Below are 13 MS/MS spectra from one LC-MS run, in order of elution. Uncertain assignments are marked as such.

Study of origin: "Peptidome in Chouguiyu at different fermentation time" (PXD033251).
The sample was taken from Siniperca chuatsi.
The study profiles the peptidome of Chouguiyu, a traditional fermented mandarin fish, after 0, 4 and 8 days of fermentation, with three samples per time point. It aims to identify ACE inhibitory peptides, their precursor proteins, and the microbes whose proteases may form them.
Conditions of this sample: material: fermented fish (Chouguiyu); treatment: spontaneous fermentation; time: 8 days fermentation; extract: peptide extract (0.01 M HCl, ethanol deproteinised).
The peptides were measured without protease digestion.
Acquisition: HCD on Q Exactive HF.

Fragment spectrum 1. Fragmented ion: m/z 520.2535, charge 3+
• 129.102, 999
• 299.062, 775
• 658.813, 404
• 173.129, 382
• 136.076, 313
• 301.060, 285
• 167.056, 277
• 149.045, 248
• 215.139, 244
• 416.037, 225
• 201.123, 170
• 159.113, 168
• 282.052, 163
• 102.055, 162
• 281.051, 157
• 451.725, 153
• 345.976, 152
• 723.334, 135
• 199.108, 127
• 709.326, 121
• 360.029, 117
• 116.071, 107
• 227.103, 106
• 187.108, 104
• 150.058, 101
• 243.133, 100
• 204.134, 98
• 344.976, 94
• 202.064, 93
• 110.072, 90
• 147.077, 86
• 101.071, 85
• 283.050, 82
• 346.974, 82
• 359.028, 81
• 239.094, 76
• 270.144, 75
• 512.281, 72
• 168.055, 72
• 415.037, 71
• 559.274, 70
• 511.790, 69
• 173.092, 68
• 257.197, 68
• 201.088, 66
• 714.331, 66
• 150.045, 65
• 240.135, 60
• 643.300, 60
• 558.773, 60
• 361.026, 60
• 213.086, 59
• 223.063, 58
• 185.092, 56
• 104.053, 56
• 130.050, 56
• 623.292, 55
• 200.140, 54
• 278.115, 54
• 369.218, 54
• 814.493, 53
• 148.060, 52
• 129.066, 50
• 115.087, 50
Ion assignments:
ion	m/z
y8++	451.725
y10++ +VD	558.773
y11++ +E	623.292
y12++ +A	658.813
y13++ +E	723.334
b2+ +LE	243.133
y13-H2O++	714.331
a2+	215.139
imm(Q)	101.071
imm(E)	102.055
y10++ isotope	559.274
Potential peptides:
- LEAEVDAEQRRGAD: good, 90%
PTMs: none | Molecular formula: C62H103N21O26 | Error: +0.2 ppm | Intensity explained: 17% | Order taken from the database: V5-D6, A7-D14

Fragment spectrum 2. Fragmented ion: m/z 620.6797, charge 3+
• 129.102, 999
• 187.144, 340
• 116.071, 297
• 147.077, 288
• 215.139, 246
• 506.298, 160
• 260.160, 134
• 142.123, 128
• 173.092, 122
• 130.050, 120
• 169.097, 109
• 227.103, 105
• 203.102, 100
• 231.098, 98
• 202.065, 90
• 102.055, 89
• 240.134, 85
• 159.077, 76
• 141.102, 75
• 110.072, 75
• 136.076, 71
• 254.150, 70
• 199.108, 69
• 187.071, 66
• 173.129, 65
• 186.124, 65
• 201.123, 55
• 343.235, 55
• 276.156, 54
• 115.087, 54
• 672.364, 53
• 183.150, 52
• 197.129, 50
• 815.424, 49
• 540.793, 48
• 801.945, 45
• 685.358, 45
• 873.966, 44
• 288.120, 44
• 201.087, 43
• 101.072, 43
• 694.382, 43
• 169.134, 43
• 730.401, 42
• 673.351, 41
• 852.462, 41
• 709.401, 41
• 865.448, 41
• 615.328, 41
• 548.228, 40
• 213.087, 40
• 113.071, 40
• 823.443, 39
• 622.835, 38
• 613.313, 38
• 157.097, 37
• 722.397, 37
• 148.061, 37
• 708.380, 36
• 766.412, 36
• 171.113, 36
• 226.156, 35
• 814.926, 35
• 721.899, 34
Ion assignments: none made
Potential peptides: no reliable match

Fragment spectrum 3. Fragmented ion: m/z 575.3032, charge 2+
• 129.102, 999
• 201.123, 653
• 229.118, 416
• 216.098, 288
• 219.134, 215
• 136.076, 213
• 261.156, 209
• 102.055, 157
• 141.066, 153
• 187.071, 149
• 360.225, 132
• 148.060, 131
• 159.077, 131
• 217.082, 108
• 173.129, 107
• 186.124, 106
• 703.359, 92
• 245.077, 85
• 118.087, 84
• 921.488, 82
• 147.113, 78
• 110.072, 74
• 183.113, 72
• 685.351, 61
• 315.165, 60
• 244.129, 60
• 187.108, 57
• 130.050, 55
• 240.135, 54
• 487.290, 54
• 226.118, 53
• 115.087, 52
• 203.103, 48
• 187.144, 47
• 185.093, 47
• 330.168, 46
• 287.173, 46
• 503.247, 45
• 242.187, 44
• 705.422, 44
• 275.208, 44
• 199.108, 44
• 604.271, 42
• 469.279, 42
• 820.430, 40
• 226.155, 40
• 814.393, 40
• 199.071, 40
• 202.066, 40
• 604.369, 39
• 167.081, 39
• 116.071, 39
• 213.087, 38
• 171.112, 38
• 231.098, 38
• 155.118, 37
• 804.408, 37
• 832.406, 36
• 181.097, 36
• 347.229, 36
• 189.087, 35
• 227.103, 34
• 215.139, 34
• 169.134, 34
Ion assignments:
ion	m/z
y1+ +V	118.087
y2+ +T	219.134
y6+	604.369
y7+ +T	705.422
y8+ +D	820.430
y9+ +T	921.488
b2+ +VE	229.118
b3+ +T	330.168
b8+	832.406
b8-H2O+	814.393
a2+	201.123
a8+	804.408
TGK internal	287.173
imm(E)	102.055
Potential peptides:
- VETDTGKTVTV: firm, 98%
PTMs: none | Molecular formula: C48H84N12O20 | Error: -0.6 ppm | Intensity explained: 30% | Order taken from the database: V1-E2, G6-T8

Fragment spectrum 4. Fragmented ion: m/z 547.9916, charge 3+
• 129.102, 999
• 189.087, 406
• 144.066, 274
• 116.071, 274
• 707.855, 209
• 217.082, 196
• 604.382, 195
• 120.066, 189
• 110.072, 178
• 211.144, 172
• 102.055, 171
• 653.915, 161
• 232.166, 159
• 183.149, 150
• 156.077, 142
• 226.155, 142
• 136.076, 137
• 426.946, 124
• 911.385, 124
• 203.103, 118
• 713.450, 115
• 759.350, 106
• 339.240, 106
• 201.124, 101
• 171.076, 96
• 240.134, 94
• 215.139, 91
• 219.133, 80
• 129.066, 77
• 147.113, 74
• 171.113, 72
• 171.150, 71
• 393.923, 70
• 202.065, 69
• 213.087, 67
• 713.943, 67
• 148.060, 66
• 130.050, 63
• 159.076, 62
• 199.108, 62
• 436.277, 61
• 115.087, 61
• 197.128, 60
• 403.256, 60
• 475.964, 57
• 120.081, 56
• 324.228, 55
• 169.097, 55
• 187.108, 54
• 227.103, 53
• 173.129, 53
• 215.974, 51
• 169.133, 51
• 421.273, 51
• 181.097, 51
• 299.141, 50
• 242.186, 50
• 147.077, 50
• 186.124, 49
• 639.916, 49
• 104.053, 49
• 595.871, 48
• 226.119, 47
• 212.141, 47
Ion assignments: none made
Potential peptides: no reliable match

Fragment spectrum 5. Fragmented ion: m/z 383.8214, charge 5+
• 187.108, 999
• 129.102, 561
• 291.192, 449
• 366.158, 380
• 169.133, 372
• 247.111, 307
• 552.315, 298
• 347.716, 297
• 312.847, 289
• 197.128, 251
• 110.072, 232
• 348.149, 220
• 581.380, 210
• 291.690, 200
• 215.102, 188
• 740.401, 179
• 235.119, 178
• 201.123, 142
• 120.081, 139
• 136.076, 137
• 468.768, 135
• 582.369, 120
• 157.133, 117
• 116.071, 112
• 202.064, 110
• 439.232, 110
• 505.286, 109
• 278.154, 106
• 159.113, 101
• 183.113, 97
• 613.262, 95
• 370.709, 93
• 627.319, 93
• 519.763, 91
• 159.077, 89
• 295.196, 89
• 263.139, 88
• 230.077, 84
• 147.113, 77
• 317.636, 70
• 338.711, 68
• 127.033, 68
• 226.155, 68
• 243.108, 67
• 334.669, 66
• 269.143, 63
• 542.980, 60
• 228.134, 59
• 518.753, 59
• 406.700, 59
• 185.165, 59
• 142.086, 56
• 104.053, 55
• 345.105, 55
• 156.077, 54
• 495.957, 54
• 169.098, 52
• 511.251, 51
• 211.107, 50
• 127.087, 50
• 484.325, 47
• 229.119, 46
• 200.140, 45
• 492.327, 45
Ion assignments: none made
Potential peptides: unknown

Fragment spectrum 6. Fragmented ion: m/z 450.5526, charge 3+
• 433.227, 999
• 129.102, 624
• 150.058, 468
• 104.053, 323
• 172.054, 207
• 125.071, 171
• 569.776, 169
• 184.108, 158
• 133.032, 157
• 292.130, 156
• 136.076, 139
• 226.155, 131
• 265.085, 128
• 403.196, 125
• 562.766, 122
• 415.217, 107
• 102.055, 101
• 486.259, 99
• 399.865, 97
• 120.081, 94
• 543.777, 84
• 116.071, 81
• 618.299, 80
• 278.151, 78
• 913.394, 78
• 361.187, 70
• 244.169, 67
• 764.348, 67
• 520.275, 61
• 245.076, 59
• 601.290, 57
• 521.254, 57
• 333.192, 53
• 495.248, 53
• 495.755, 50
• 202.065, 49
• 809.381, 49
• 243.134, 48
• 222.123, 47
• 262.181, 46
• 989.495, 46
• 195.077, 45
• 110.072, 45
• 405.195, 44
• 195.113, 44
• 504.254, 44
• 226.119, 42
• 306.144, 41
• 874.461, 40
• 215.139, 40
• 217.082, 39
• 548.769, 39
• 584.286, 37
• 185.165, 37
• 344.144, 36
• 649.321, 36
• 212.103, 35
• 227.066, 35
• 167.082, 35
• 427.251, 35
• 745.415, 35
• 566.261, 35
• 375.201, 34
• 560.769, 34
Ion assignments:
ion	m/z
y1+ +M	150.058
y2+ +D	265.085
y7+	913.394
y8++ +K	521.254
y9++ +P	569.776
y10++ +P	618.299
b2+ +NP	212.103
y9-H2O++	560.769
b2-NH3+	195.077
b3-NH3+	292.130
a2+	184.108
DKIE internal	486.259
YDKI internal	520.275
imm(E)	102.055
imm(M)	104.053
imm(Y)	136.076
Potential peptides:
- NPPKYDKIEDM: firm, 99%
PTMs: none | Molecular formula: C59H92N14O20S | Error: +2.0 ppm | Intensity explained: 32% | Order taken from the database: Y5-E9

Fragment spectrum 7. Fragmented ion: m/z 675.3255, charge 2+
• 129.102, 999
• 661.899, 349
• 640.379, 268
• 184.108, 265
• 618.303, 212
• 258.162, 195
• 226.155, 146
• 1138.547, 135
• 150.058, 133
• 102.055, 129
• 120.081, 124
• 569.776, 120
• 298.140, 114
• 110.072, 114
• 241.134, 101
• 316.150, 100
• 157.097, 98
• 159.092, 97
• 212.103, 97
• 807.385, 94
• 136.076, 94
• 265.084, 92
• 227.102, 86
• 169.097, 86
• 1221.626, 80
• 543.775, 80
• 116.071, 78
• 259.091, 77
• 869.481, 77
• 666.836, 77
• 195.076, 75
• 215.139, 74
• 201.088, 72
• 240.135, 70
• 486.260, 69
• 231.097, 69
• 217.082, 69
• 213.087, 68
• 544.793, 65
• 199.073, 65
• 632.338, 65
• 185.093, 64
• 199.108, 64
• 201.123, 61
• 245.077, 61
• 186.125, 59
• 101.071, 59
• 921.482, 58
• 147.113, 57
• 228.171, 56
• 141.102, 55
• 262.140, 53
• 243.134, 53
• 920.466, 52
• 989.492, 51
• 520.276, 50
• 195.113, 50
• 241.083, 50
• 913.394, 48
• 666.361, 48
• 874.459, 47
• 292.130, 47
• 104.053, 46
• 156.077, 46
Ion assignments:
ion	m/z
y1+ +M	150.058
y2+ +D	265.084
y7+	913.394
y9+ +PK	1138.547
y9++	569.776
y10++ +P	618.303
b2+ +NP	212.103
b2-NH3+	195.076
b3-NH3+	292.130
a2+	184.108
DKIE internal	486.260
YDKI internal	520.276
PKYDK internal	632.338
imm(E)	102.055
imm(M)	104.053
imm(Y)	136.076
Potential peptides:
- NPPKYDKIEDM: good, 90%
PTMs: none | Molecular formula: C59H92N14O20S | Error: +2.3 ppm | Intensity explained: 25% | Order taken from the database: P3-K4, Y5-E9

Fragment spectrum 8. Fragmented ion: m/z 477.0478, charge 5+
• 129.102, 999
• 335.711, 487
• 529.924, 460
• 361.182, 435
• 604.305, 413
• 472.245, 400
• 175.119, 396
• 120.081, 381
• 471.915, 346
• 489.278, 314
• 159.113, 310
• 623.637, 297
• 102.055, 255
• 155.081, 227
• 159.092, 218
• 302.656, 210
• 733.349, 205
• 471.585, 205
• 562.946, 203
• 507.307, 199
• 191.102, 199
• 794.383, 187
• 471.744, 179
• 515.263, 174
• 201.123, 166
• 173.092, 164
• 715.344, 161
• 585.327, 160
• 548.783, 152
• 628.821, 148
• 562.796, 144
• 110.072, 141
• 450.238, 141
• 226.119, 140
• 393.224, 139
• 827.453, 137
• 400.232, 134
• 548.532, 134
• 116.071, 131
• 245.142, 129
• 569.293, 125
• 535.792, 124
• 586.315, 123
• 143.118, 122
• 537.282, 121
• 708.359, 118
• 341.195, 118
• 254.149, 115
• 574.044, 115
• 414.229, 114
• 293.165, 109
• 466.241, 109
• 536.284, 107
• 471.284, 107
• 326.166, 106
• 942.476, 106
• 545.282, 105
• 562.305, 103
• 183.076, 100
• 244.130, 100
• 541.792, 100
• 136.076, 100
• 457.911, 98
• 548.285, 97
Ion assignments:
ion	m/z
y2+ +TA	191.102
b4+	586.315
b7+ +NIE	942.476
b7++	471.744
b10++ +DKA	628.821
y2-H2O+	173.092
b4-NH3+	569.293
imm(E)	102.055
imm(F)	120.081
imm(W)	159.092
Potential peptides:
- DWRKNIEDKADRKKMFETA: tentative, 60%

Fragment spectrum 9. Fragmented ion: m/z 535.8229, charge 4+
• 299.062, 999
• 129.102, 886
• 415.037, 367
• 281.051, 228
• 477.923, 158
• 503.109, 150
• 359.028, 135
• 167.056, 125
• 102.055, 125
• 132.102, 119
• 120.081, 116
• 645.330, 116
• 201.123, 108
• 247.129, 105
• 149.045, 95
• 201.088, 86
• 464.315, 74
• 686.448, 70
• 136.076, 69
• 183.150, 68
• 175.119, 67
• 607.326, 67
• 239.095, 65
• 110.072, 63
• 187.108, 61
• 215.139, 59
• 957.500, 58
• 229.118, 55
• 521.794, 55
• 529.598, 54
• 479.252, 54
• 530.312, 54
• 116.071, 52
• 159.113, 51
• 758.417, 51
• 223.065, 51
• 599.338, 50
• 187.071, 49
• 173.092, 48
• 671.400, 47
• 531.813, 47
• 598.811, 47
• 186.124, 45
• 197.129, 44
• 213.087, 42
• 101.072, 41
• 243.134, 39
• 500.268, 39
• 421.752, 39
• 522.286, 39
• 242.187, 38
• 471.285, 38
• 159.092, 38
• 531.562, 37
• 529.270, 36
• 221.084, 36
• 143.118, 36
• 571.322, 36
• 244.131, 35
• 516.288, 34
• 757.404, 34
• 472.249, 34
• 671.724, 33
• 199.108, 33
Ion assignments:
ion	m/z
y1+ +L	132.102
y2+ +D	247.129
y6+	686.448
y8++ +LK	464.315
y18+++	671.400
b11++	607.326
y2-H2O+	229.118
b11-NH3++	598.811
parent-NH3++++	531.562
imm(E)	102.055
parent-NH3++++ isotope	531.813
Potential peptides:
- KVGKADKEIEDLKIKVVDL: good, 90%
PTMs: none | Molecular formula: C96H170N24O30 | Error: +5.1 ppm | Intensity explained: 13% | Protein match: Troponin I (B9VJM2) | Order taken from the database: V2-D11, L12-K13, I14-V17
Likely co-fragmented peptide: KKQADSVAELGEQIDNLQR (4+), giving y1+ 175.119, b5+ 571.322, y5+ 645.330, y6+ 758.417, b9+ 957.500

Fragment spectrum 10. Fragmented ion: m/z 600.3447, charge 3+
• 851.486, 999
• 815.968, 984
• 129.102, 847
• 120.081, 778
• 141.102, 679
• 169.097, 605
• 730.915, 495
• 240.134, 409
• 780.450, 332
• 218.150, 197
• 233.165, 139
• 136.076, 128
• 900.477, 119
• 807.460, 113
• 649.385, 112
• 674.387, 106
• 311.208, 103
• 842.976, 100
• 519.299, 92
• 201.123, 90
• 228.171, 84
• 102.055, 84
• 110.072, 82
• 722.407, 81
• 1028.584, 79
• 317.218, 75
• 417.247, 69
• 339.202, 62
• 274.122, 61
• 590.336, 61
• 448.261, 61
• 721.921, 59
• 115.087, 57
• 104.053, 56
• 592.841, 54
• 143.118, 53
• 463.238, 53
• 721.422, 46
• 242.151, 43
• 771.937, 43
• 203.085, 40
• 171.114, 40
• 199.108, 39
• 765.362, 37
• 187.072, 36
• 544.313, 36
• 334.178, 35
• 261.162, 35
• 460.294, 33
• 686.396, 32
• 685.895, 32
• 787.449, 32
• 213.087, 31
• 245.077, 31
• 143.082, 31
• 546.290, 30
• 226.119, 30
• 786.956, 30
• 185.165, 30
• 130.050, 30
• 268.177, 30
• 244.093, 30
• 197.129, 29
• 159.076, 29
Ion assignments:
ion	m/z
y3+ +RIE	417.247
y4+ +E	546.290
y5+ +K	674.387
y7+ +PE	900.477
y8+ +K	1028.584
y9++ +R	592.841
y10++ +L	649.385
y11++ +Y	730.915
y12++ +V	780.450
y13++ +A	815.968
y13+++	544.313
y14++ +A	851.486
b2+ +PA	169.097
b3+ +A	240.134
b4+ +V	339.202
y1-H2O+	130.050
y11-NH3++	722.407
y12-NH3++	771.937
y13-NH3++	807.460
y14-NH3++	842.976
a2+	141.102
a4+	311.208
AA-CO internal	115.087
AA internal	143.082
AV-CO internal	143.118
AV internal	171.114
AAV internal	242.151
AVY internal	334.178
imm(E)	102.055
imm(Y)	136.076
Potential peptides:
- PAAVYLRKPEKERIE: firm, 99%
PTMs: none | Molecular formula: C81H135N23O23 | Error: +1.2 ppm | Intensity explained: 64% | Order taken from the database: P9-E10, R13-E15

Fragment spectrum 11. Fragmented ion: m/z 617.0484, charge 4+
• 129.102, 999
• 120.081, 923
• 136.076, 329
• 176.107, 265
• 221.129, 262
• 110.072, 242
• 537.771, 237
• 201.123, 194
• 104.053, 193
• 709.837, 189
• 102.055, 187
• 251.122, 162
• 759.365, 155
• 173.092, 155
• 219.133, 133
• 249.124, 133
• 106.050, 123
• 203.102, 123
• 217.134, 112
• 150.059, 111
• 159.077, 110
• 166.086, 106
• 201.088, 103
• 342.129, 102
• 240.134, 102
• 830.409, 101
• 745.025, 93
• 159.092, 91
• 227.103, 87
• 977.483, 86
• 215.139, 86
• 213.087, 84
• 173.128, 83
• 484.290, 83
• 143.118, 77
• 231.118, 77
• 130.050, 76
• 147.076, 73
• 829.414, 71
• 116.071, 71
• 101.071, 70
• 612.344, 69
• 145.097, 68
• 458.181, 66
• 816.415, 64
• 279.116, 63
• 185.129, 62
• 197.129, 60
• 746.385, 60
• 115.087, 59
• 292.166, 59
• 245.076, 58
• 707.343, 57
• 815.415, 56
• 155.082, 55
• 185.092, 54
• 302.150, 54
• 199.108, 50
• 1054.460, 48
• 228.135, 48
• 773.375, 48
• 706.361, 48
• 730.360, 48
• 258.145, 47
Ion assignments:
ion	m/z
y1+ +M	150.059
y4+ +HGN	458.181
y10+	1054.460
y21+++	773.375
b2+ +FT	249.124
b12++	706.361
b3-H2O+	302.150
a2+	221.129
a3+	292.166
GAV internal	228.135
imm(E)	102.055
imm(M)	104.053
imm(H)	110.072
imm(F)	120.081
imm(Y)	136.076
Potential peptides:
- FTAEEKMGIYKLTGAVMHHGNM: tentative, 60%

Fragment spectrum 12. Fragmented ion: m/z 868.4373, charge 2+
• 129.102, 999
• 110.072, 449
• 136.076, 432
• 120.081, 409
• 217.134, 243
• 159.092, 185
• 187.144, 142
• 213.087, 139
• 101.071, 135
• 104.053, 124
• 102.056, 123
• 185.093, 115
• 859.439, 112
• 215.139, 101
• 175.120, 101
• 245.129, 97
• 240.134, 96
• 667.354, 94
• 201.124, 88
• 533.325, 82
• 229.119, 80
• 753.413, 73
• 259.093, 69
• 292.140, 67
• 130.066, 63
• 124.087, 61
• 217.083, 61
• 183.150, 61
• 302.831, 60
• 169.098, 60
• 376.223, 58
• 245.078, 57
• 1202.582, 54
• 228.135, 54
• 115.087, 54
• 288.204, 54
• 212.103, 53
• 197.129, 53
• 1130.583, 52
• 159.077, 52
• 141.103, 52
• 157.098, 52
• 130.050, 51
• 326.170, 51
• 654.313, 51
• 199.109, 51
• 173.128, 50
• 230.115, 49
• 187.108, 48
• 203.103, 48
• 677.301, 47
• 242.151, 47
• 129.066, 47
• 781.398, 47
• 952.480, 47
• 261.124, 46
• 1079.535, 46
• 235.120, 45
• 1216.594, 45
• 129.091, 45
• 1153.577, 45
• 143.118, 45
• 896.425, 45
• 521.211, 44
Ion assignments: none made
Potential peptides: unidentified

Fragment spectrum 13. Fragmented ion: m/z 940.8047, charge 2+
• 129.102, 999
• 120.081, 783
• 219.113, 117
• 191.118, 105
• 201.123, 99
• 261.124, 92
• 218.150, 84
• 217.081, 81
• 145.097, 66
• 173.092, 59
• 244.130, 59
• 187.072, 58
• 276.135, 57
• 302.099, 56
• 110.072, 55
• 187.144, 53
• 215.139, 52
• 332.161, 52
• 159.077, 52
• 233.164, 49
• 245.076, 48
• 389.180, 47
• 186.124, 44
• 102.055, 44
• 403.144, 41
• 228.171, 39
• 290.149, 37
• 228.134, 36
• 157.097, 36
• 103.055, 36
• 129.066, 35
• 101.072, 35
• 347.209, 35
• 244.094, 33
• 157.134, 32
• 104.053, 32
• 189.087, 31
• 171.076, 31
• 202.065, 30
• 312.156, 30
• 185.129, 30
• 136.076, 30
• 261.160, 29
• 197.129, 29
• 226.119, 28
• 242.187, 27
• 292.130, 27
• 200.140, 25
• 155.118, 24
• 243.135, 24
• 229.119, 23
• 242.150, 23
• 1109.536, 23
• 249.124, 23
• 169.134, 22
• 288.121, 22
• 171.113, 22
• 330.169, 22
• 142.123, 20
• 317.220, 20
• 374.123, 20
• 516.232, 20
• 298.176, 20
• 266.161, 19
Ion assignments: none made
Potential peptides: unidentified